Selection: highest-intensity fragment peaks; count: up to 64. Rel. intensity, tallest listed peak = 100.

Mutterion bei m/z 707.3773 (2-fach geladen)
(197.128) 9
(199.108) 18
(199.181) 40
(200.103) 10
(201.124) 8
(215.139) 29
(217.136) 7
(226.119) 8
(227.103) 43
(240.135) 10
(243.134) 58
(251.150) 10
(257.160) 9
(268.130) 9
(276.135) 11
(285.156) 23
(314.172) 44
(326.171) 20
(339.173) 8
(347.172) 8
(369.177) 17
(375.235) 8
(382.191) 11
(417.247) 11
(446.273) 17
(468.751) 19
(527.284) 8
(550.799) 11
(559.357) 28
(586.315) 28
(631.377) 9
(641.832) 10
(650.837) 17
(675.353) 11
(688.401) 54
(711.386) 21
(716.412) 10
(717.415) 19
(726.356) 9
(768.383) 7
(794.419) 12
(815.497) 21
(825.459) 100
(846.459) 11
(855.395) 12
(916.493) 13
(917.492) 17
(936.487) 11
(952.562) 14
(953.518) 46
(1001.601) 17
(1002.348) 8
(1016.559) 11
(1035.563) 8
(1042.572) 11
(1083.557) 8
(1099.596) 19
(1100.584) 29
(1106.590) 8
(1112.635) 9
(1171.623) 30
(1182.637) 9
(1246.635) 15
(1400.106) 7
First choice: IEAFQHELASIR (firm, 99%)
PTMs: none; Calculated monoisotopic mass: 1412.7412 Da; Precursor mass error: -0.8 ppm; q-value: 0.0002; Source protein: Ribosome-recycling factor (frr, Q8KC49); Position in protein: 18-29; Measured neutral mass: 1412.740 Da; Order not fixed by the main ion series: S10-R12
Labelled peaks:
- SI internal, 201.124
- a2+, 215.139
- b2+, 243.134
- FQ internal, 276.135
- b3+, 314.172
- AFQ internal, 347.172
- y3+, 375.235
- y4+, 446.273
- y8-NH3++, 468.751
- y9++, 550.799
- y5+, 559.357
- y10++, 586.315
- y11-H2O++, 641.832
- y11++, 650.837
- y6+, 688.401
- b6+, 726.356
- y7+, 825.459
- b7+, 855.395
- y8-NH3+, 936.487
- y8+, 953.518
- y9-NH3+, 1083.557
- y9+, 1100.584
- y10+, 1171.623

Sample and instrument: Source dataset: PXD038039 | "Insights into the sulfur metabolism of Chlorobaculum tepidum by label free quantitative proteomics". The biological source of the sample is Chlorobaculum tepidum TLS. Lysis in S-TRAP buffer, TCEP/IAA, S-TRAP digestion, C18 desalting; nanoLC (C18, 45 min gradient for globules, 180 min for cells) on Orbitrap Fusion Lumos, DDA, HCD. Experimental condition: material: whole cell lysate; time: 40 hours post incubation. For digestion, trypsin was used. These are HCD spectra.